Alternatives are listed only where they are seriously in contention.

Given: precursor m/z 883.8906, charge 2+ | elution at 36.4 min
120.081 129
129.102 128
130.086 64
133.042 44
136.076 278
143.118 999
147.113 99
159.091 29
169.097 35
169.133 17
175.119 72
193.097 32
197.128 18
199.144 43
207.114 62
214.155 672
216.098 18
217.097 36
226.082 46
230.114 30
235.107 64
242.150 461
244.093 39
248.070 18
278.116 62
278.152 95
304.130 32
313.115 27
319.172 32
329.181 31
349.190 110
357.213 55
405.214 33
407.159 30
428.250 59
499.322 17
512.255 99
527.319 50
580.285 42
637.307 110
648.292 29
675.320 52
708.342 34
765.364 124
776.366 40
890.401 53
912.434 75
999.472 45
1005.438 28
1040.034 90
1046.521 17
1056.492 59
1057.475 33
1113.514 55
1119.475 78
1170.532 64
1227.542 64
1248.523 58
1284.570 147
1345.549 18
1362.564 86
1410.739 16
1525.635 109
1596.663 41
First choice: (cam)-LAYNENDNTYYAMK
Conf.: 85%
Modified residues: carbamidomethylation on the N-terminus
Mass error: +2.8 ppm
Cleavages seen: 13 of 13
Protein's organism: Homo sapiens
Fragment ions: 143.12 [a1], 214.16 [a2], 242.15 [b2], 136.08 [imm(Y)], 129.10 [y1-18], 349.19 [y3], 1525.64 [y12], 512.26 [y4], 147.11 [y1], 278.15 [y2], 1362.56 [y11], 1119.48 [y9], 235.11 [internal AY], 130.09 [y1-17], 207.11 [internal AY-28], 278.12 [internal YN], 1248.52 [y10], 890.40 [y7], 675.32 [y5], 226.08 [internal NE-18], 1596.66 [y13], 776.37 [y6], 244.09 [internal NE], 405.21 [b3], 407.16 [internal YNE], 648.29 [b5], 1005.44 [y8], 216.10 [internal NT], 1345.55 [y11-17]

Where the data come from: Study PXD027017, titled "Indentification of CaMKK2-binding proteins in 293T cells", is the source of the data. The biological material was derived from Homo sapiens. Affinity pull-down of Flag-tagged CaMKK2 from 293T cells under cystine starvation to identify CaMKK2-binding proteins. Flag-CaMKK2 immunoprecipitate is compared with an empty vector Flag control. Recorded for this sample: strain: HEK293T; material: cells; genotype: overexpression of Flag-CaMKK2; treatment: pull-down with bait Flag-CaMKK2; extract: anti-Flag immunoprecipitate. The protease used was trypsin. Run on Q Exactive, fragmented with HCD.